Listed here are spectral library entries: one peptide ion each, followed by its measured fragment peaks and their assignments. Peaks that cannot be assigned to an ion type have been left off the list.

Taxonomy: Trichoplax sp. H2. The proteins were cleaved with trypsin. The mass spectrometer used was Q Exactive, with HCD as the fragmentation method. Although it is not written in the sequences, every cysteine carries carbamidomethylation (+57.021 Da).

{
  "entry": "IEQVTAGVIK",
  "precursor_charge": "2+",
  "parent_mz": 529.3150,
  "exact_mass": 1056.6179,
  "mz": [74.061, 84.045, 84.081, 86.097, 101.071, 102.055, 129.065, 129.102, 130.086, 147.113, 183.113, 185.165, 200.139, 201.123, 212.103, 213.159, 215.139, 228.134, 230.113, 243.133, 260.196, 311.171, 329.180, 371.190, 399.246, 416.285, 487.325, 588.372, 687.439, 798.470, 815.494, 926.512],
  "rel_int": [3, 13, 7, 100, 22, 5, 2, 10, 4, 8, 3, 3, 3, 2, 1, 1, 25, 3, 3, 12, 5, 3, 3, 5, 5, 4, 5, 13, 10, 1, 8, 1],
  "ion": ["imm. T", "imm. E-H2O", "imm. K-NH3", "imm. L/I", "imm. Q", "imm. E", "AG internal", "y_1-H2O", "y_1-NH3", "y_1", "VT-H2O internal", "VI-CO internal", "QV-CO internal", "VT internal", "TAG-H2O internal", "VI internal", "a_2", "QV internal", "TAG internal", "b_2", "y_2", "QVT-H2O internal", "QVT internal", "b_3", "y_8-H2O 2+", "y_4", "y_5", "y_6", "y_7", "y_8-NH3", "y_8", "y_9-H2O"]
}
How sure: confident, 99%

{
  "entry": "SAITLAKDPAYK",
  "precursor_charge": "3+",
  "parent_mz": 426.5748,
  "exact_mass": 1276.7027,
  "mz": [129.102, 130.086, 131.081, 136.076, 147.113, 159.076, 169.097, 187.144, 197.128, 200.139, 215.139, 286.176, 292.164, 310.176, 361.195, 381.210, 428.250, 453.257, 478.265, 503.781, 560.322, 575.290, 593.285, 704.371, 721.391, 792.427, 905.504],
  "rel_int": [32, 10, 100, 19, 19, 26, 8, 40, 5, 9, 18, 4, 2, 12, 3, 2, 3, 11, 52, 15, 8, 4, 3, 4, 7, 19, 8],
  "ion": ["y_1-H2O", "y_1-NH3", "a_2", "imm. Y", "y_1", "b_2", "PA internal", "IT-CO internal", "IT-H2O internal", "AK internal", "IT internal", "AIT internal", "y_2-H2O", "y_2", "y_6 2+", "y_3", "LAKD internal", "y_8 2+", "y_4", "y_9 2+", "y_10 2+", "y_5-H2O", "y_5", "y_6-NH3", "y_6", "y_7", "y_8"]
}
How sure: confident, 99%